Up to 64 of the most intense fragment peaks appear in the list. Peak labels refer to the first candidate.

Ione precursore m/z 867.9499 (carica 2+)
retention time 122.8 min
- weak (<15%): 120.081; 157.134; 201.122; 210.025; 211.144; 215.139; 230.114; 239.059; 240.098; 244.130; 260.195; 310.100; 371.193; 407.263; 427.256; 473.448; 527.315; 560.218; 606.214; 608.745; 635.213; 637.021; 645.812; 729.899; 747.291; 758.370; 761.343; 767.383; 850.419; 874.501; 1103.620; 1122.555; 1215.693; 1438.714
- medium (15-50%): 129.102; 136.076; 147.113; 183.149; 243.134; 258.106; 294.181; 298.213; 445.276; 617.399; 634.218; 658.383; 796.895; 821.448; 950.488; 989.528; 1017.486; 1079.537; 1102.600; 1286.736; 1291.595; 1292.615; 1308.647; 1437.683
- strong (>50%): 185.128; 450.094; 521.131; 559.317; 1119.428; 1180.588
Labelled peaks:
147.113  y1
260.195  y2
445.276  y4
559.317  y5
658.383  y6
821.448  y7
950.488  y8
1079.537  y9
1180.588  y10
1308.647  y11
1437.683  y12
185.128  b2
298.213  b3
427.256  b4
129.102  y1-18
1291.595  y11-17
645.812  y11-18^2
767.383  b7-18
157.134  a2
215.139  internal LE-28
230.114  internal QT
240.098  internal EQ-18
243.134  internal LE
258.106  internal EQ
371.193  internal LEQ
136.076  immonium Y
Top candidate: IALEQTEEYVNGQLK
Posterior probability: 0.99
Elemental formula: C76H123N19O27
Protein match: U6 snRNA-associated Sm-like protein LSm6 (LSM6, P62312)
Location: 43-57
Measured neutral mass: 1733.885 Da
Stretches of unproven order: I1-A2, G12-Q13

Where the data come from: The sample is from Homo sapiens. Conditions of this sample: strain: K562; treatment: none (nuclear proteome); extract: nuclear extract, FASP digest; method: label-free, SAX fractionation; fraction: SAX pH 6. Fragmented using HCD.